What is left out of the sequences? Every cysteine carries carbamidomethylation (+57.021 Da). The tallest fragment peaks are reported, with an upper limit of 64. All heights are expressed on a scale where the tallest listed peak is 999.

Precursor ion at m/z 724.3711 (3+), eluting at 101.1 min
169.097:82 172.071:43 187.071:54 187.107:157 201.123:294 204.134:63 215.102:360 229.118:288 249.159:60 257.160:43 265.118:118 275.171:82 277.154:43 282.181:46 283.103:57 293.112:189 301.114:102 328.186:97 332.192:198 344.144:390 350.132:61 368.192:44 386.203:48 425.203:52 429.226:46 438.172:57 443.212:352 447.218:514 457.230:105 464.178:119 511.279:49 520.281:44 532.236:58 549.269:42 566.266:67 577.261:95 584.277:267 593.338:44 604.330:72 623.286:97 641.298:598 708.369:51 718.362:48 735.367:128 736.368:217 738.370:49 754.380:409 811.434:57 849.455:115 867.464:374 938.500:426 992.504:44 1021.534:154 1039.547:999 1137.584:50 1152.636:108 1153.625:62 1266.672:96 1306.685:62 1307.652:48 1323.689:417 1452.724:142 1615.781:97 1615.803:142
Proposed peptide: VDLDIYEGNITALLGHN[Deamidated]GAGK
ID confidence: 0.99
Modifications: deamidation on N17 | Calculated mass: 2170.0906 Da | Mass error: +0.4 ppm | Intensity explained: 83% | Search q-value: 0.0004 | Residues whose order the peaks leave open: V1-D2, G20-K21
Fragment assignments: GN internal at 172.071 | EG internal at 187.071 | a2 at 187.107 | DL-CO internal at 201.123 | y2 at 204.134 | b2 at 215.102 | DL internal at 229.118 | IY-CO internal at 249.159 | y3-H2O at 257.160 | YE-CO internal at 265.118 | y3 at 275.171 | IY internal at 277.154 | EGN-H2O internal at 283.103 | YE internal at 293.112 | EGN internal at 301.114 | b3 at 328.186 | y4 at 332.192 | DLD internal at 344.144 | YEG internal at 350.132 | GNIT internal at 386.203 | b4-H2O at 425.203 | b4 at 443.212 | y5 at 447.218 | DLDI internal at 457.230 | YEGN internal at 464.178 | y11-H2O²⁺ at 511.279 | y11²⁺ at 520.281 | y6 at 584.277 | y7 at 641.298 | parent-H2O³⁺ at 718.362 | y8 at 754.380 | y9 at 867.464 | y10 at 938.500 | y11-H2O at 1021.534 | y11 at 1039.547 | y12 at 1152.636 | y13 at 1266.672 | y14-NH3 at 1306.685 | y14 at 1323.689 | y15 at 1452.724 | y16 at 1615.803

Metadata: The sample: organism: Cuerna striata; material: spermatostyles (pooled from several males); extract: SDS-PAGE gel slice, in-gel tryptic digest; fraction: gel slice 2. Enzyme: trypsin. Recorded on Orbitrap Fusion Lumos.